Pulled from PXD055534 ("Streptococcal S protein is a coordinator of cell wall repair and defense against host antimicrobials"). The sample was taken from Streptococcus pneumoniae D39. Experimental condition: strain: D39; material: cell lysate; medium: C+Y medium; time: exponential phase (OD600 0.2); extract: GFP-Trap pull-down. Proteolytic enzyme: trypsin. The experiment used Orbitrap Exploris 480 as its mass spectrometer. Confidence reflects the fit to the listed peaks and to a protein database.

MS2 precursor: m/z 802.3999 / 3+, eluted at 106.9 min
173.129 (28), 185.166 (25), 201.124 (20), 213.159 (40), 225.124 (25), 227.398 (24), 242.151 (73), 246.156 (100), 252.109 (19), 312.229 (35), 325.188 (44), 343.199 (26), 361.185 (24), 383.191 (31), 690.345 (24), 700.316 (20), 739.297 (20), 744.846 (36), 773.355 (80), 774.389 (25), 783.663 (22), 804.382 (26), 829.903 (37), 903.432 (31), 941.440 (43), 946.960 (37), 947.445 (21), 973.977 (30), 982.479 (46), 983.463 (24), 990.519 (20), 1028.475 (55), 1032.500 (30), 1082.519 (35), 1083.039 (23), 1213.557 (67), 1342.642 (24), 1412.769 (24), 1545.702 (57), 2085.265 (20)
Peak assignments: 173.129 [internal TV-CO] | 201.124 [internal TV] | 225.124 [b(2)-NH3] | 242.151 [b(2)] | 246.156 [y(2)] | 252.109 [internal HN] | 325.188 [b(3)-H2O] | 343.199 [b(3)] | 361.185 [y(3)] | 690.345 [y(6)] | 744.846 [y(13)++] | 773.355 [y(14)++] | 804.382 [y(7)] | 829.903 [y(15)++] | 903.432 [y(16)++] | 941.440 [y(8)] | 946.960 [y(17)++] | 982.479 [y(18)++] | 1028.475 [y(9)] | 1082.519 [y(20)++] | 1213.557 [y(11)] | 1545.702 [y(14)]
Top candidate: LQTVASFLGFQGQSHNSLEDAR - 99%
Mass error: +0.3 ppm
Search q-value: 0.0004
Protein match: Exonuclease (SPD_0879, A0A0H2ZM96)
Organism: Streptococcus pneumoniae
Precursor neutral mass: 2404.178 Da
Residues whose order the peaks leave open: L1-Q2, F10-Q11, G12-Q13, S17-E19, A21-R22